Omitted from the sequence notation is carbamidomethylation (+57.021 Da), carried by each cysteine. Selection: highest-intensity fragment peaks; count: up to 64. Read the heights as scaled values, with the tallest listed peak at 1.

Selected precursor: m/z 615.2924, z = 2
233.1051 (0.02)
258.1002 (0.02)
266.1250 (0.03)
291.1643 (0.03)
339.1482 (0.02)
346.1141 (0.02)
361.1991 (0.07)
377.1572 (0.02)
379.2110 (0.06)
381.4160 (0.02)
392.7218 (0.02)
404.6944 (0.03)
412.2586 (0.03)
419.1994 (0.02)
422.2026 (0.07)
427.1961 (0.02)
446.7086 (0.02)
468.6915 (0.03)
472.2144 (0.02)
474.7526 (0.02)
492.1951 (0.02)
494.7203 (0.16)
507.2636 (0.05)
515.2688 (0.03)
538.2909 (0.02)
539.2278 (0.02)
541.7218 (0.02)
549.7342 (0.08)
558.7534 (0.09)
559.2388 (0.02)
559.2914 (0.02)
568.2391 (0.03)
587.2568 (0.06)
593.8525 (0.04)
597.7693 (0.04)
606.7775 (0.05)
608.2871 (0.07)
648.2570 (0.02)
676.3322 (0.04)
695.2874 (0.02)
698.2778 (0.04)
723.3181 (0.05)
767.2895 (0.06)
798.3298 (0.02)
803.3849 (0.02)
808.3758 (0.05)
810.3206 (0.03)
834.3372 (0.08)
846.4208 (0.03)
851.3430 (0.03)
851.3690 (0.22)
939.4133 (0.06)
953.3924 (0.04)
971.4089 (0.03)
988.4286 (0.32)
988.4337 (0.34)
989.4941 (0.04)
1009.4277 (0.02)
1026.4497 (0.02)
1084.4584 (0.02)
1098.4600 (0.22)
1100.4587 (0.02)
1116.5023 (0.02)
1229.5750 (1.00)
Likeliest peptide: IQHQDWMSGK
Certainty: 99%
PTMs: none; Molecular formula: C53H80N16O16S; Mass error: +3.5 ppm; Share of listed intensity explained: 68%; Cleavages seen: 8 of 9; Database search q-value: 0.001; Observed mass: 1228.570 Da; Peptide ends: one end was not made by the enzyme; Order taken from the database: G9-K10
Peak assignments:
- 1229.5750: precursor+
- 988.4286: y8+
- 851.3690: y7+
- 1098.4600: y9-H2O+
- 494.7203: y8++
- 558.7534: y9++
- 549.7342: y9-H2O++
- 834.3372: y7-NH3+
- 361.1991: b3-H2O+
- 422.2026: y4+
- 608.2871: y5+
- 379.2110: b3+
- 939.4133: b7+
- 808.3758: b6+
- 507.2636: b4+
- 723.3181: y6+
- 606.7775: precursor-NH3++
- 266.1250: internal-QH
- 291.1643: y3+
- 971.4089: y8-NH3+
- 404.6944: b6++
- 1116.5023: y9+
- 1009.4277: b8-NH3+
- 1026.4497: b8+

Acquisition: The sample comes from Saccharomyces cerevisiae. Experimental condition: genotype: wild type. Proteins were cut into peptides with trypsin.